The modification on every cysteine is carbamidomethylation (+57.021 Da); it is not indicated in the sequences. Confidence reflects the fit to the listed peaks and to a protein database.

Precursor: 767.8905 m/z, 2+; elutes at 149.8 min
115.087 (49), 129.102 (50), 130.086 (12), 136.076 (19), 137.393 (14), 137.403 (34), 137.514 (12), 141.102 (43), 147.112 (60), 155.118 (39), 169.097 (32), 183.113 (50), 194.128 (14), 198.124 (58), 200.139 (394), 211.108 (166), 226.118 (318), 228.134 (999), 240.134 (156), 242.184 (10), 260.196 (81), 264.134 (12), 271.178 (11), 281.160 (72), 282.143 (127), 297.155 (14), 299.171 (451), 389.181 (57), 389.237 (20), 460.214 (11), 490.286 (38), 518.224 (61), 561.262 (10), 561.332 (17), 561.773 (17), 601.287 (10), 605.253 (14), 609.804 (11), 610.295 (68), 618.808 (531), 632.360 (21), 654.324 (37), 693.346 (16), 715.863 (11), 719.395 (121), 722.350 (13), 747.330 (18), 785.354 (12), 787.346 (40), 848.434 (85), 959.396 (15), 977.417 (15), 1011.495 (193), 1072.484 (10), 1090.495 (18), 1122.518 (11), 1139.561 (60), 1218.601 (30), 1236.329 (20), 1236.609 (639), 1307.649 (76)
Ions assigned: b(2) 228.13; y(11) 1236.61; y(11)^2+ 618.81; b(3) 299.17; a(2) 200.14; int PQ 226.12; y(9) 1011.50; b(2)-NH3 211.11; b(3)-NH3 282.14; y(7) 719.40; y(8) 848.43; y(2) 260.20; y(12) 1307.65; b(3)-H2O 281.16; y(11)-NH3^2+ 610.30; int PQYE 518.22; y(1) 147.11; y(10) 1139.56; int PQ-CO 198.12; int PQY 389.18; y(1)-H2O 129.10; int AP-CO 141.10; y(4) 490.29; y(12)^2+ 654.32; int AP 169.10; y(11)-H2O 1218.60; y(6) 632.36; y(3) 389.24; Imm-Y 136.08; y(10)-NH3^2+ 561.77; int APQ 297.16; int PQYES 605.25; y(1)-NH3 130.09; a(3) 271.18; y(11)-H2O^2+ 609.80; y(2)-H2O 242.18
Best candidate: NLAPQYESAATELK [very high]
Modifications: none
Precursor error: -0.7 ppm
Cleavages seen: 11 of 13
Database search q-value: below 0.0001
Protein: Protein disulfide-isomerase (TRIADDRAFT_63251, B3RSE4)
Order not fixed by the main ion series: N1-L2

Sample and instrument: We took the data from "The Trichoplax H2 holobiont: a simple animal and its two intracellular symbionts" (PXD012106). The biological material was derived from Trichoplax sp. H2. Recorded for this sample: material: whole animals. Digest: trypsin. Measured on Q Exactive (HCD).